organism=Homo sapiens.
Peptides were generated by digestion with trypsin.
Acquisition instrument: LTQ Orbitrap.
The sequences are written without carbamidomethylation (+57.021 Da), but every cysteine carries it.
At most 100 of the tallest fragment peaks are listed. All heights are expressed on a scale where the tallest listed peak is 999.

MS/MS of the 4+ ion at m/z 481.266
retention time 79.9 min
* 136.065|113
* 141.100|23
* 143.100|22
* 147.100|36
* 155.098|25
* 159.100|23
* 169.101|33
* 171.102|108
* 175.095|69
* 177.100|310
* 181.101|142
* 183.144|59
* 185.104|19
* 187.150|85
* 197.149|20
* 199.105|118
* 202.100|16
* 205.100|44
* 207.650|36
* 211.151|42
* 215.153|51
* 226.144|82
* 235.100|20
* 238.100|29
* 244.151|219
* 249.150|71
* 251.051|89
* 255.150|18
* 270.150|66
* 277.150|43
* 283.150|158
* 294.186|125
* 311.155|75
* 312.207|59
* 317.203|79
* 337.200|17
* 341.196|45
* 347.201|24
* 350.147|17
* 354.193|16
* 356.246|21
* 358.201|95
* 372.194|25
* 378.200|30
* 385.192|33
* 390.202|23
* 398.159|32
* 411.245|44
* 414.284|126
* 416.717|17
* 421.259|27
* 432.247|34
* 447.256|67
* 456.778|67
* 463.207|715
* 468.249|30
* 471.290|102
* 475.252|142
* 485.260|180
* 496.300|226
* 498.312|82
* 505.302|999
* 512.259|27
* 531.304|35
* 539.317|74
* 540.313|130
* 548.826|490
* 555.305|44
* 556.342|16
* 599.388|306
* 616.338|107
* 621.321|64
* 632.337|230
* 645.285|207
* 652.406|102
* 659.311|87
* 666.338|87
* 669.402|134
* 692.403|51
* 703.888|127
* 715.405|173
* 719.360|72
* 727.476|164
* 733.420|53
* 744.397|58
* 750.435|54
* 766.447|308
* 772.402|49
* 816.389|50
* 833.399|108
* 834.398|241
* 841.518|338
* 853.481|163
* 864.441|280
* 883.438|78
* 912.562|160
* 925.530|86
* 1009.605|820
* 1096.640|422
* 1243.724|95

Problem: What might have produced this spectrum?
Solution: GFPTIYFSPANKKLNPK, 99%

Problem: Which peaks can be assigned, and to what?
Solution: a2 177.100, b2 205.100, y3 358.201, internal TIY 378.200, b4-H2O 385.192, y7^2+ 421.259, y8^2+ 456.778, y4 471.290, internal PTIY 475.252, y9^2+ 505.302, y10-NH3^2+ 540.313, y10^2+ 548.826, y5 599.388, internal PANKKL 652.406, y12^2+ 703.888, y6 727.476, y7 841.518, y8 912.562, y9 1009.605, y10 1096.640, y11 1243.724

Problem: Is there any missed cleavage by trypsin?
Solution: The chain stayed uncut after K12 and K13, which makes 2.